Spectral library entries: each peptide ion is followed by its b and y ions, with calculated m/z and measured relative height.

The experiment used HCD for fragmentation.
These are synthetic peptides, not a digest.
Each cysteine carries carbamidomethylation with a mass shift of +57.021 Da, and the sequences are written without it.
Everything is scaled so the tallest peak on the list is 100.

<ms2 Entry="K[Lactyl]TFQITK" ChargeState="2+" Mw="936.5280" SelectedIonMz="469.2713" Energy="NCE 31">
<mz_array>147.11 248.16 289.15 302.17 318.69 361.24 396.22 449.24 489.30 577.30 636.37 690.38 737.42 791.43</mz_array>
<intensity_array>83 76 3 43 1 40 6 11 20 25 100 6 92 4</intensity_array>
<annotation>"y1" "y2" "b4^2+" "b2" "y5^2+" "y3" "b6^2+" "b3" "y4" "b4" "y5" "b5" "y6" "b6"</annotation>
</ms2>

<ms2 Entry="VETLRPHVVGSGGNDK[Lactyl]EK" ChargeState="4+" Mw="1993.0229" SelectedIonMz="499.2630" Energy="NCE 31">
<mz_array>147.11 229.12 238.64 276.16 300.18 330.17 353.17 363.55 417.24 466.77 476.27 516.30 531.76 544.81 588.33 591.30 599.35 616.84 632.33 645.35 649.82 702.37 705.34 759.89 762.36 833.46 883.46 932.53 963.44 1031.60 1062.51 1289.70</mz_array>
<intensity_array>31 19 2 46 1 16 4 2 100 41 46 22 8 19 8 40 19 7 3 26 3 1 15 9 10 29 1 11 4 9 2 1</intensity_array>
<annotation>"y1" "b2" "y3^2+" "y2" "b5^2+" "b3" "y5^2+" "b10^3+" "b7^2+" "b8^2+" "y3" "b9^2+" "y10^2+" "b10^2+" "b11^2+" "y4" "b5" "b12^2+" "y17^3+" "b13^2+" "y12^2+" "b14^2+" "y5" "b15^2+" "y6" "b7" "y16^2+" "b8" "y9" "b9" "y10" "b13"</annotation>
</ms2>

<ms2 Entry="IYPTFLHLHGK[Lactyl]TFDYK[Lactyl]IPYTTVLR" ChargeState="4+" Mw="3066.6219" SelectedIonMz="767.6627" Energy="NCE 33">
<mz_array>175.12 277.15 288.20 387.27 425.25 481.79 488.32 589.37 622.32 740.90 752.43 814.44 849.48 871.95 953.48 962.57 985.55 1053.54 1122.61 1162.68 1379.75 1627.86 1742.89 1905.95</mz_array>
<intensity_array>9 6 3 1 14 1 5 20 1 1 13 1 100 10 6 7 2 3 2 1 2 1 1 1</intensity_array>
<annotation>"y1" "b2" "y2" "y3" "y7^2+" "y8^2+" "y4" "y5" "b5" "b12^2+" "y6" "b13^2+" "y7" "b14^2+" "b15^2+" "y8" "b8" "b16^2+" "b9" "y9" "b11" "b13" "b14" "b15"</annotation>
</ms2>

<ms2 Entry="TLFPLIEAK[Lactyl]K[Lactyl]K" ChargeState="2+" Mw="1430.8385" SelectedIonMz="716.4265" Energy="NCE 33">
<mz_array>147.11 215.14 347.23 362.21 459.26 487.30 535.83 547.34 572.34 609.36 618.38 747.42 860.51 973.59 1070.65 1217.71</mz_array>
<intensity_array>4 69 13 6 1 1 43 13 1 15 23 38 51 30 100 17</intensity_array>
<annotation>"y1" "b2" "y2" "b3" "b4" "y7^2+" "y8^2+" "y3" "b5" "y9^2+" "y4" "y5" "y6" "y7" "y8" "y9"</annotation>
</ms2>

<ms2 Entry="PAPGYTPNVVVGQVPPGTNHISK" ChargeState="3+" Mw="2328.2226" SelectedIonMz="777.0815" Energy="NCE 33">
<mz_array>147.11 169.10 234.14 347.23 427.23 475.76 486.23 587.28 756.40 798.38 853.45 897.45 950.51 996.51 1049.57 1095.58 1152.60 1234.65 1280.66 1333.72</mz_array>
<intensity_array>15 5 58 26 17 56 3 11 7 13 23 17 100 21 5 6 5 7 7 4</intensity_array>
<annotation>"y1" "b2" "y2" "y3" "y8^2+" "y9^2+" "b5" "b6" "y7" "b8" "y8" "b9" "y9" "b10" "y10" "b11" "b12" "y12" "b13" "y13"</annotation>
</ms2>

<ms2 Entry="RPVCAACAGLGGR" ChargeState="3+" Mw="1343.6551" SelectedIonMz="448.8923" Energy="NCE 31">
<mz_array>175.12 230.14 232.14 257.13 292.65 328.17 402.25 459.27 513.26 528.76 530.30 557.27 584.30 655.33 690.34 815.37 943.42</mz_array>
<intensity_array>70 7 17 37 25 6 15 56 24 37 100 8 55 45 53 5 10</intensity_array>
<annotation>"y1" "y5^2+" "y2" "b4^2+" "b5^2+" "b6^2+" "y4" "y5" "b4" "b10^2+" "y6" "b11^2+" "b5" "b6" "y7" "b7" "b9"</annotation>
</ms2>

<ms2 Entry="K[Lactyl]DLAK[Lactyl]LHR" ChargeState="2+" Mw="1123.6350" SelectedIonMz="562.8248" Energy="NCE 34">
<mz_array>175.12 312.18 316.15 405.25 407.24 425.26 429.23 500.27 625.38 696.42 700.39 809.50 924.53</mz_array>
<intensity_array>100 40 64 21 30 49 35 15 57 95 10 76 87</intensity_array>
<annotation>"y1" "y2" "b2" "y6^2+" "b6^2+" "y3" "b3" "b4" "y4" "y5" "b5" "y6" "y7"</annotation>
</ms2>

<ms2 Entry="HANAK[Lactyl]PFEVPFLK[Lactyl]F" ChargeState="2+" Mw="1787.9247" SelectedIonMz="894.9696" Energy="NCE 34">
<mz_array>166.09 209.10 323.15 366.20 394.18 419.71 479.29 484.24 533.77 582.30 594.30 626.35 691.35 723.41 822.48 838.42 951.52 967.46 1066.53 1163.58 1310.65 1395.76 1423.74</mz_array>
<intensity_array>1 9 7 54 20 2 10 6 5 3 100 1 2 20 3 9 2 40 69 2 13 4 15</intensity_array>
<annotation>"y1" "b2" "b3" "y2" "b4" "b7^2+" "y3" "b8^2+" "b9^2+" "b10^2+" "b5" "y4" "b6" "y5" "y6" "b7" "y7" "b8" "b9" "b10" "b11" "y10" "b12"</annotation>
</ms2>

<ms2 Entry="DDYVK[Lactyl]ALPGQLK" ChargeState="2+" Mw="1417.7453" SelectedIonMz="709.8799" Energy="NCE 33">
<mz_array>147.11 231.06 260.20 388.26 394.12 445.28 463.79 493.19 513.32 542.33 655.41 693.31 726.45 764.35 877.43 926.57 1025.64 1188.70</mz_array>
<intensity_array>5 12 5 3 34 6 4 7 1 100 27 4 39 4 2 45 9 1</intensity_array>
<annotation>"y1" "b2" "y2" "y3" "b3" "y4" "y8^2+" "b4" "y9^2+" "y5" "y6" "b5" "y7" "b6" "b7" "y8" "y9" "y10"</annotation>
</ms2>

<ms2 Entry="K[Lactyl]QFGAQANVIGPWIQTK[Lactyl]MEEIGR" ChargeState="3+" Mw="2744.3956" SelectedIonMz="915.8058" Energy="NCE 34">
<mz_array>175.12 232.14 302.66 329.18 345.22 366.69 402.21 459.23 474.27 476.25 508.76 518.26 533.27 603.31 604.31 732.37 734.35 780.40 803.40 917.45 934.47 1016.52 1035.51 1129.60 1163.57 1186.62 1276.66 1462.74 1559.79 1616.81 1729.89</mz_array>
<intensity_array>39 40 5 38 28 7 15 11 26 13 18 10 8 25 32 32 53 11 24 37 45 38 89 16 100 14 49 13 33 65 13</intensity_array>
<annotation>"y1" "y2" "b5^2+" "b2" "y3" "b6^2+" "b7^2+" "b8^2+" "y4" "b3" "b9^2+" "y8^2+" "b4" "y5" "b5" "b6" "y6" "y12^2+" "b7" "b8" "y7" "b9" "y8" "b10" "y9" "b11" "y10" "y11" "y12" "y13" "y14"</annotation>
</ms2>

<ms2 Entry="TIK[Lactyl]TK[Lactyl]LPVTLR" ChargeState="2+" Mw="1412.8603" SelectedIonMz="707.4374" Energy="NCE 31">
<mz_array>175.12 215.14 288.20 389.25 415.26 449.79 488.32 516.30 585.37 600.37 698.46 898.57 999.62 1199.74</mz_array>
<intensity_array>78 21 10 11 36 3 1 7 61 20 100 39 65 32</intensity_array>
<annotation>"y1" "b2" "y2" "y3" "b3" "y7^2+" "y4" "b4" "y5" "y9^2+" "y6" "y7" "y8" "y9"</annotation>
</ms2>

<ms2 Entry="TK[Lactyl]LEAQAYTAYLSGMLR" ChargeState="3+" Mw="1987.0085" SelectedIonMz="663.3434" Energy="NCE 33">
<mz_array>175.12 302.17 415.26 476.26 544.30 563.30 615.33 676.38 814.43 839.44 910.48 1011.53 1174.59</mz_array>
<intensity_array>82 35 21 35 17 100 27 74 87 92 62 47 23</intensity_array>
<annotation>"y1" "b2" "b3" "y4" "b4" "y5" "b5" "y6" "b7" "y7" "y8" "y9" "y10"</annotation>
</ms2>

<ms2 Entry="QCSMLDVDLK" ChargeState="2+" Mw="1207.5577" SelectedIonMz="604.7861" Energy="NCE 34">
<mz_array>147.11 260.20 375.22 474.29 589.32 620.25 702.40 833.44 920.48</mz_array>
<intensity_array>100 27 9 5 8 5 11 5 11</intensity_array>
<annotation>"y1" "y2" "y3" "y4" "y5" "b5" "y6" "y7" "y8"</annotation>
</ms2>